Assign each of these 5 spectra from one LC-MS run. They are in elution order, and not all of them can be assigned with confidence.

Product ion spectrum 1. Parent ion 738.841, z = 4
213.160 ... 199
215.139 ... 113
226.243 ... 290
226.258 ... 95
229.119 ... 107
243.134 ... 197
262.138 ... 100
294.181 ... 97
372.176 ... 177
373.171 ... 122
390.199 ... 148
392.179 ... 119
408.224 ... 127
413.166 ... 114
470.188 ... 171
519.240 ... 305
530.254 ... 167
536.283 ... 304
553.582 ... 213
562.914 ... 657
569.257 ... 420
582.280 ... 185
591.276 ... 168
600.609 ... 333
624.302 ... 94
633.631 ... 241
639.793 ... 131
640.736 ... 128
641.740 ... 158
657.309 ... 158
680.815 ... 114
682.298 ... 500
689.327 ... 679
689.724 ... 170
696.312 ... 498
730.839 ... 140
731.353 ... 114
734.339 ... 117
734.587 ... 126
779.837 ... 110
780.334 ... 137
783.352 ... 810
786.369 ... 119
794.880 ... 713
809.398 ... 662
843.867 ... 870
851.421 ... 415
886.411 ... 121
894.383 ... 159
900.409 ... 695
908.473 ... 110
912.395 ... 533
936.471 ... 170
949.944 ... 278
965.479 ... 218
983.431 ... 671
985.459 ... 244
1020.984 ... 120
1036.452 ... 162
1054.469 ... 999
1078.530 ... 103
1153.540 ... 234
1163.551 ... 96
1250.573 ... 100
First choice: IVSENST[Phospho]PVHHNYQIVAAETYEQDK
Reliability: low
Lower-ranked matches: IVSENS[Phospho]TPVHHNYQIVAAETYEQDK (very low); IVS[Phospho]ENSTPVHHNYQIVAAETYEQDK (very low)
The doubt is over which residue is modified.
Measured neutral mass: 2951.335 Da
Ions assigned (top candidate):
213.160 ... 199 <b2>
215.139 ... 113 <unknown>
226.243 ... 290 <unknown>
226.258 ... 95 <unknown>
229.119 ... 107 <unknown>
243.134 ... 197 <unknown>
262.138 ... 100 <y2>
294.181 ... 97 <unknown>
372.176 ... 177 <unknown>
373.171 ... 122 <y3-NH3>
390.199 ... 148 <y3>
392.179 ... 119 <y6++>
408.224 ... 127 <unknown>
413.166 ... 114 <unknown>
470.188 ... 171 <unknown>
519.240 ... 305 <y4>
530.254 ... 167 <unknown>
536.283 ... 304 <unknown>
553.582 ... 213 <unknown>
562.914 ... 657 <b14+++>
569.257 ... 420 <unknown>
582.280 ... 185 <unknown>
591.276 ... 168 <unknown>
600.609 ... 333 <b15+++>
624.302 ... 94 <unknown>
633.631 ... 241 <b16+++>
639.793 ... 131 <unknown>
640.736 ... 128 <unknown>
641.740 ... 158 <unknown>
657.309 ... 158 <b17+++>
680.815 ... 114 <unknown>
682.298 ... 500 <y5>
689.327 ... 679 <y12-NH3++>
689.724 ... 170 <unknown>
696.312 ... 498 <unknown>
730.839 ... 140 <unknown>
731.353 ... 114 <unknown>
734.339 ... 117 <precursor-H2O++++>
734.587 ... 126 <precursor-NH3++++>
779.837 ... 110 <b13++>
780.334 ... 137 <b13++ isotope>
783.352 ... 810 <y6>
786.369 ... 119 <unknown>
794.880 ... 713 <b14-H3PO4++>
809.398 ... 662 <unknown>
843.867 ... 870 <b14++>
851.421 ... 415 <b15-H3PO4++>
886.411 ... 121 <unknown>
894.383 ... 159 <y7-H2O>
900.409 ... 695 <b15++>
908.473 ... 110 <unknown>
912.395 ... 533 <y7>
936.471 ... 170 <b17-H3PO4++>
949.944 ... 278 <b16++>
965.479 ... 218 <unknown>
983.431 ... 671 <y8>
985.459 ... 244 <b17++>
1020.984 ... 120 <b18++>
1036.452 ... 162 <y9-H2O>
1054.469 ... 999 <y9>
1078.530 ... 103 <unknown>
1153.540 ... 234 <y10>
1163.551 ... 96 <unknown>
1250.573 ... 100 <unknown>

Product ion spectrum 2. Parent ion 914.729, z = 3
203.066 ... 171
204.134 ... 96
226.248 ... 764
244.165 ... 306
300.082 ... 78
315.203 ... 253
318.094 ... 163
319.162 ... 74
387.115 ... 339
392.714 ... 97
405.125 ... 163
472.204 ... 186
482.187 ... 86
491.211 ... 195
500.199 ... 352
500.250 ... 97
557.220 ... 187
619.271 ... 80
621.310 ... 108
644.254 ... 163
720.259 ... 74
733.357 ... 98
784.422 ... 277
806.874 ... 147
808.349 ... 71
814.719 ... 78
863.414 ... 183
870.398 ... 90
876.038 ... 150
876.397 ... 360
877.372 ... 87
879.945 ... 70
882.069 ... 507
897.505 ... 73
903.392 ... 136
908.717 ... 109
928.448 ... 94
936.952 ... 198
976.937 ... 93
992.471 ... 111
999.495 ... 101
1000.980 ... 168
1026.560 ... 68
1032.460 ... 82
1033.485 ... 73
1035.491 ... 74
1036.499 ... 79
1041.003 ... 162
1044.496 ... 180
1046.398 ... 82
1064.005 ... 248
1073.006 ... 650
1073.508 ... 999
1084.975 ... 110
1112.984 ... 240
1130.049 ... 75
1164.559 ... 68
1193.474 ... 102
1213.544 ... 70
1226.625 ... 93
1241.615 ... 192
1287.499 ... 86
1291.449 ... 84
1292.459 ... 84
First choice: SDDSLGS[Phospho]QFLM[Oxidation]SHPQASTGQQEPAK
Reliability: fairly high
Lower-ranked matches: SDDS[Phospho]LGSQFLM[Oxidation]SHPQASTGQQEPAK (very low)
The doubt is over which residue is modified.
Calculated monoisotopic mass: 2741.1640 Da
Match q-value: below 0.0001
Measured neutral mass: 2741.165 Da
Ions assigned (top candidate):
203.066 ... 171 <b2>
204.134 ... 96 <unknown>
226.248 ... 764 <unknown>
244.165 ... 306 <unknown>
300.082 ... 78 <b3-H2O>
315.203 ... 253 <y3>
318.094 ... 163 <b3>
319.162 ... 74 <unknown>
387.115 ... 339 <b4-H2O>
392.714 ... 97 <unknown>
405.125 ... 163 <b4>
472.204 ... 186 <unknown>
482.187 ... 86 <unknown>
491.211 ... 195 <unknown>
500.199 ... 352 <b5-H2O>
500.250 ... 97 <unknown>
557.220 ... 187 <b6-H2O>
619.271 ... 80 <unknown>
621.310 ... 108 <y12++>
644.254 ... 163 <b7-H3PO4>
720.259 ... 74 <unknown>
733.357 ... 98 <y14++>
784.422 ... 277 <unknown>
806.874 ... 147 <y15++>
808.349 ... 71 <unknown>
814.719 ... 78 <unknown>
863.414 ... 183 <y16++>
870.398 ... 90 <unknown>
876.038 ... 150 <unknown>
876.397 ... 360 <unknown>
877.372 ... 87 <unknown>
879.945 ... 70 <unknown>
882.069 ... 507 <precursor-H3PO4+++>
897.505 ... 73 <unknown>
903.392 ... 136 <unknown>
908.717 ... 109 <unknown>
928.448 ... 94 <unknown>
936.952 ... 198 <y17++>
976.937 ... 93 <unknown>
992.471 ... 111 <y18-NH3++>
999.495 ... 101 <unknown>
1000.980 ... 168 <y18++>
1026.560 ... 68 <unknown>
1032.460 ... 82 <b10-H3PO4>
1033.485 ... 73 <unknown>
1035.491 ... 74 <y19-H3PO4++>
1036.499 ... 79 <unknown>
1041.003 ... 162 <unknown>
1044.496 ... 180 <unknown>
1046.398 ... 82 <unknown>
1064.005 ... 248 <y20-H3PO4++>
1073.006 ... 650 <unknown>
1073.508 ... 999 <unknown>
1084.975 ... 110 <unknown>
1112.984 ... 240 <y20++>
1130.049 ... 75 <unknown>
1164.559 ... 68 <unknown>
1193.474 ... 102 <unknown>
1213.544 ... 70 <unknown>
1226.625 ... 93 <unknown>
1241.615 ... 192 <y12>
1287.499 ... 86 <unknown>
1291.449 ... 84 <unknown>
1292.459 ... 84 <unknown>

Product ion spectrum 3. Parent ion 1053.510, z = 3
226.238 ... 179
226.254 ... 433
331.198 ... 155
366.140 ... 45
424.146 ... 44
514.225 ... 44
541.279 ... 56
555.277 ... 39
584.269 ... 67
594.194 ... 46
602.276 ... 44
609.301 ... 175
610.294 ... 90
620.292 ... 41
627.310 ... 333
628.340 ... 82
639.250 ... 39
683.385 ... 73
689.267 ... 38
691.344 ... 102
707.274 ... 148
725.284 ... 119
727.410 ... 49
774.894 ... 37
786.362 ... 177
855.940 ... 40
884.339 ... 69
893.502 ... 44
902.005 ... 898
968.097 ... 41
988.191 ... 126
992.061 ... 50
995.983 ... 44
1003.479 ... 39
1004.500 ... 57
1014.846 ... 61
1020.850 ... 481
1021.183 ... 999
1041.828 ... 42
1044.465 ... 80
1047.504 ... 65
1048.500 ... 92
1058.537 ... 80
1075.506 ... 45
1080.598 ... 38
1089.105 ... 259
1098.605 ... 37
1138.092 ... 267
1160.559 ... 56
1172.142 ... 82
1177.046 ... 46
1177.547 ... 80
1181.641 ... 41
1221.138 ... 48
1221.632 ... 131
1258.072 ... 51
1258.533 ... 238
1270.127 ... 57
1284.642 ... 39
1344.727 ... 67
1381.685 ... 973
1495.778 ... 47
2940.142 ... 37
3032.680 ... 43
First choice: ISSGTSSPS[Phospho]PPPT[Phospho]PPSRPPFRPAGIAQPSK
Reliability: low
Measured neutral mass: 3157.508 Da
Ions assigned:
226.238 ... 179 <unknown>
226.254 ... 433 <unknown>
331.198 ... 155 <y3>
366.140 ... 45 <unknown>
424.146 ... 44 <unknown>
514.225 ... 44 <unknown>
541.279 ... 56 <unknown>
555.277 ... 39 <unknown>
584.269 ... 67 <unknown>
594.194 ... 46 <unknown>
602.276 ... 44 <b7-H2O>
609.301 ... 175 <unknown>
610.294 ... 90 <unknown>
620.292 ... 41 <b7>
627.310 ... 333 <unknown>
628.340 ... 82 <unknown>
639.250 ... 39 <unknown>
683.385 ... 73 <y13++>
689.267 ... 38 <unknown>
691.344 ... 102 <unknown>
707.274 ... 148 <unknown>
725.284 ... 119 <unknown>
727.410 ... 49 <unknown>
774.894 ... 37 <unknown>
786.362 ... 177 <b9-H3PO4>
855.940 ... 40 <unknown>
884.339 ... 69 <b9>
893.502 ... 44 <unknown>
902.005 ... 898 <y17++>
968.097 ... 41 <unknown>
988.191 ... 126 <unknown>
992.061 ... 50 <unknown>
995.983 ... 44 <unknown>
1003.479 ... 39 <unknown>
1004.500 ... 57 <unknown>
1014.846 ... 61 <unknown>
1020.850 ... 481 <precursor-H3PO4+++>
1021.183 ... 999 <precursor-H3PO4+++ isotope>
1041.828 ... 42 <unknown>
1044.465 ... 80 <unknown>
1047.504 ... 65 <precursor-H2O+++>
1048.500 ... 92 <unknown>
1058.537 ... 80 <unknown>
1075.506 ... 45 <unknown>
1080.598 ... 38 <unknown>
1089.105 ... 259 <y21-H3PO4++>
1098.605 ... 37 <unknown>
1138.092 ... 267 <y21++>
1160.559 ... 56 <unknown>
1172.142 ... 82 <unknown>
1177.046 ... 46 <unknown>
1177.547 ... 80 <unknown>
1181.641 ... 41 <unknown>
1221.138 ... 48 <y23-H3PO4++>
1221.632 ... 131 <y23-H3PO4++ isotope>
1258.072 ... 51 <unknown>
1258.533 ... 238 <b13-H3PO4>
1270.127 ... 57 <y23++>
1284.642 ... 39 <unknown>
1344.727 ... 67 <unknown>
1381.685 ... 973 <unknown>
1495.778 ... 47 <unknown>
2940.142 ... 37 <unknown>
3032.680 ... 43 <unknown>

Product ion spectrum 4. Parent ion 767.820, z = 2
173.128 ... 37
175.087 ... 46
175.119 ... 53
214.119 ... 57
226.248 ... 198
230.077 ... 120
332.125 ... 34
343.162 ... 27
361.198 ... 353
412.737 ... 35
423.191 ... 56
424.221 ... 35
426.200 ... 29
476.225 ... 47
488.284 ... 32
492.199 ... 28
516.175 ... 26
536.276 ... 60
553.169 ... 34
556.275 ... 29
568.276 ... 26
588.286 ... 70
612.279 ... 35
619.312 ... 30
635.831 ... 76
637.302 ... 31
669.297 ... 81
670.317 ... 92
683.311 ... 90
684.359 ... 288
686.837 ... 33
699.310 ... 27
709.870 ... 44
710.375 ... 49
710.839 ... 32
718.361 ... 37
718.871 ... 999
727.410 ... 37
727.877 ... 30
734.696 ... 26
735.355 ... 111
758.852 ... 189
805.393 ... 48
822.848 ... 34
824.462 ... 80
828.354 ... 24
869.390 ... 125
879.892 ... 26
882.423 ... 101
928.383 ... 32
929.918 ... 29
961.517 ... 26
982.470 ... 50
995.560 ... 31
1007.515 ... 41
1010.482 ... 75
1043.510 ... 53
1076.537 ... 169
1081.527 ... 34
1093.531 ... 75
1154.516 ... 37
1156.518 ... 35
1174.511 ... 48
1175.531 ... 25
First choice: VNS[Phospho]GDLWM[Oxidation]LM[Oxidation]EK
Reliability: fairly high
Calculated monoisotopic mass: 1533.6245 Da
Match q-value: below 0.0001
Measured neutral mass: 1533.625 Da
Ions assigned:
173.128 ... 37 <unknown>
175.087 ... 46 <unknown>
175.119 ... 53 <unknown>
214.119 ... 57 <b2>
226.248 ... 198 <unknown>
230.077 ... 120 <unknown>
332.125 ... 34 <unknown>
343.162 ... 27 <unknown>
361.198 ... 353 <unknown>
412.737 ... 35 <unknown>
423.191 ... 56 <y3>
424.221 ... 35 <unknown>
426.200 ... 29 <unknown>
476.225 ... 47 <unknown>
488.284 ... 32 <unknown>
492.199 ... 28 <unknown>
516.175 ... 26 <unknown>
536.276 ... 60 <y4>
553.169 ... 34 <b5>
556.275 ... 29 <unknown>
568.276 ... 26 <b6-H3PO4>
588.286 ... 70 <unknown>
612.279 ... 35 <y10-H3PO4++>
619.312 ... 30 <y5-CH4SO>
635.831 ... 76 <unknown>
637.302 ... 31 <unknown>
669.297 ... 81 <y11-H3PO4++>
670.317 ... 92 <unknown>
683.311 ... 90 <y5>
684.359 ... 288 <unknown>
686.837 ... 33 <unknown>
699.310 ... 27 <unknown>
709.870 ... 44 <unknown>
710.375 ... 49 <unknown>
710.839 ... 32 <unknown>
718.361 ... 37 <unknown>
718.871 ... 999 <unknown>
727.410 ... 37 <unknown>
727.877 ... 30 <unknown>
734.696 ... 26 <unknown>
735.355 ... 111 <unknown>
758.852 ... 189 <unknown>
805.393 ... 48 <y6-CH4SO>
822.848 ... 34 <unknown>
824.462 ... 80 <unknown>
828.354 ... 24 <unknown>
869.390 ... 125 <y6>
879.892 ... 26 <unknown>
882.423 ... 101 <unknown>
928.383 ... 32 <unknown>
929.918 ... 29 <unknown>
961.517 ... 26 <unknown>
982.470 ... 50 <y7>
995.560 ... 31 <unknown>
1007.515 ... 41 <unknown>
1010.482 ... 75 <unknown>
1043.510 ... 53 <unknown>
1076.537 ... 169 <unknown>
1081.527 ... 34 <unknown>
1093.531 ... 75 <unknown>
1154.516 ... 37 <y9>
1156.518 ... 35 <unknown>
1174.511 ... 48 <unknown>
1175.531 ... 25 <unknown>

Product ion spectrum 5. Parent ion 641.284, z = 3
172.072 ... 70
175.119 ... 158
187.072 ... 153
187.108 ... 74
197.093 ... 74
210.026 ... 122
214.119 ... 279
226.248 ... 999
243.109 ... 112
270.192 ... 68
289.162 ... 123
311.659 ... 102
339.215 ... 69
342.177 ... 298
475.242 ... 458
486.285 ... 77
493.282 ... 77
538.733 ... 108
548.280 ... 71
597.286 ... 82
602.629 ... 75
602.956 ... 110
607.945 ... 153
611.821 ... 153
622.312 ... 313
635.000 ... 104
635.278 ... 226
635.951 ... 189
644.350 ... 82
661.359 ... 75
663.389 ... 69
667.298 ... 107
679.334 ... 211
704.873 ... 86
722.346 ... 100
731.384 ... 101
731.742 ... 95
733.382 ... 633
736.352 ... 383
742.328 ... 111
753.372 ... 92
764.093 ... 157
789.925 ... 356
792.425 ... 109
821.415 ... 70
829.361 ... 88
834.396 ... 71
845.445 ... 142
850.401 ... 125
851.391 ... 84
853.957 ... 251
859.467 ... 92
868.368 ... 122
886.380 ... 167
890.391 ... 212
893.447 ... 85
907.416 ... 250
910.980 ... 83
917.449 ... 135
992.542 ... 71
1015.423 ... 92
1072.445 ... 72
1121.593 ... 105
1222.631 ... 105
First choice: RLS[Phospho]FTGSGEGNGGFWNR
Reliability: high
Calculated monoisotopic mass: 1920.8268 Da
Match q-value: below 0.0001
Measured neutral mass: 1920.830 Da
Ions assigned:
172.072 ... 70 <unknown>
175.119 ... 158 <y1>
187.072 ... 153 <unknown>
187.108 ... 74 <unknown>
197.093 ... 74 <unknown>
210.026 ... 122 <unknown>
214.119 ... 279 <unknown>
226.248 ... 999 <unknown>
243.109 ... 112 <unknown>
270.192 ... 68 <b2>
289.162 ... 123 <y2>
311.659 ... 102 <y4++>
339.215 ... 69 <b3-H3PO4>
342.177 ... 298 <unknown>
475.242 ... 458 <y3>
486.285 ... 77 <b4-H3PO4>
493.282 ... 77 <unknown>
538.733 ... 108 <y10-NH3++>
548.280 ... 71 <unknown>
597.286 ... 82 <unknown>
602.629 ... 75 <unknown>
602.956 ... 110 <unknown>
607.945 ... 153 <unknown>
611.821 ... 153 <unknown>
622.312 ... 313 <y4>
635.000 ... 104 <unknown>
635.278 ... 226 <precursor-H2O+++>
635.951 ... 189 <unknown>
644.350 ... 82 <b6-H3PO4>
661.359 ... 75 <unknown>
663.389 ... 69 <unknown>
667.298 ... 107 <b5-H2O>
679.334 ... 211 <y5>
704.873 ... 86 <unknown>
722.346 ... 100 <unknown>
731.384 ... 101 <b7-H3PO4>
731.742 ... 95 <unknown>
733.382 ... 633 <unknown>
736.352 ... 383 <y6>
742.328 ... 111 <b6>
753.372 ... 92 <unknown>
764.093 ... 157 <unknown>
789.925 ... 356 <unknown>
792.425 ... 109 <unknown>
821.415 ... 70 <unknown>
829.361 ... 88 <b7>
834.396 ... 71 <unknown>
845.445 ... 142 <unknown>
850.401 ... 125 <y7>
851.391 ... 84 <unknown>
853.957 ... 251 <unknown>
859.467 ... 92 <unknown>
868.368 ... 122 <b8-H2O>
886.380 ... 167 <b8>
890.391 ... 212 <y8-NH3>
893.447 ... 85 <unknown>
907.416 ... 250 <y8>
910.980 ... 83 <unknown>
917.449 ... 135 <b9-H3PO4>
992.542 ... 71 <unknown>
1015.423 ... 92 <b9>
1072.445 ... 72 <b10>
1121.593 ... 105 <unknown>
1222.631 ... 105 <unknown>

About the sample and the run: This one is from Arabidopsis thaliana. Enzyme used for proteolysis: trypsin. Measured on Q Exactive (HCD).